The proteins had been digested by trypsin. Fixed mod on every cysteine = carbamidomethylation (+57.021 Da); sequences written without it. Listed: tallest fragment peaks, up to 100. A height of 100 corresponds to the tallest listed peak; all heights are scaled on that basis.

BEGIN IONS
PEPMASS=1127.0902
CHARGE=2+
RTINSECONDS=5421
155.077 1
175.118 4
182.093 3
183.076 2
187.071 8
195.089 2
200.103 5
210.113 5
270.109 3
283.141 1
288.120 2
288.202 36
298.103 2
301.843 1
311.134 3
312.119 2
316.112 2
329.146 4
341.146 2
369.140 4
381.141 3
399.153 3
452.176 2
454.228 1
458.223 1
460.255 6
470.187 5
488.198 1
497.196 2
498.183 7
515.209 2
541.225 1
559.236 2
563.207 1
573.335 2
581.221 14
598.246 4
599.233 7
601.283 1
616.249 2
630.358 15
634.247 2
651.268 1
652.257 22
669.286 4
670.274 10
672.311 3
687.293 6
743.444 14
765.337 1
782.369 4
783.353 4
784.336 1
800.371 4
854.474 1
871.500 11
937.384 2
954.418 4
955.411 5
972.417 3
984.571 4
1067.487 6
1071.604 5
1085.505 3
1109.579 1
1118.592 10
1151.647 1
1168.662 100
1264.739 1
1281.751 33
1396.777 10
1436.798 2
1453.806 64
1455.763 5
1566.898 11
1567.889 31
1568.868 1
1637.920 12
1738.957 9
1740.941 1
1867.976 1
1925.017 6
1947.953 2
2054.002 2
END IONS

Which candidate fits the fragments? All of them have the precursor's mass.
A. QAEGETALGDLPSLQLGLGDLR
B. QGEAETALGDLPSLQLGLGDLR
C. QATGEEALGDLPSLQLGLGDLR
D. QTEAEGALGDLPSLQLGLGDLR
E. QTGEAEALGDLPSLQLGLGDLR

The answer is A. How many b and y ions does each candidate match? 26 for A, 23 for B, 21 for C, 21 for D and 20 for E.

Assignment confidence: high
What each peak is:
y(1)	175.118
y(2)	288.202
y(4)	460.255
y(5)	573.335
y(6)	630.358
y(7)	743.444
y(8)	871.500
y(9)	984.571
y(10)	1071.604
y(11)	1168.662
y(12)	1281.751
y(13)	1396.777
y(14)	1453.806
y(15)	1566.898
y(16)	1637.920
y(17)	1738.957
y(18)	1867.976
y(19)	1925.017
b(2)	200.103
b(3)	329.146
b(5)	515.209
b(6)	616.249
b(7)	687.293
b(8)	800.371
b(10)	972.417
b(11)	1085.505
y(8)-17	854.474
y(11)-17	1151.647
y(12)-17	1264.739
y(14)-17	1436.798
b(2)-18	182.093
b(2)-17	183.076
b(3)-18	311.134
b(3)-17	312.119
b(4)-17	369.140
b(5)-18	497.196
b(5)-17	498.183
b(6)-18	598.246
b(6)-17	599.233
b(7)-18	669.286
b(7)-17	670.274
b(8)-18	782.369
b(8)-17	783.353
b(10)-18	954.418
b(10)-17	955.411
b(11)-18	1067.487
b(20)-18	1947.953
parent-17^2	1118.592
EG internal	187.071
GET-18 internal	270.109
GET internal	288.120
EGE-18 internal	298.103
EGE internal	316.112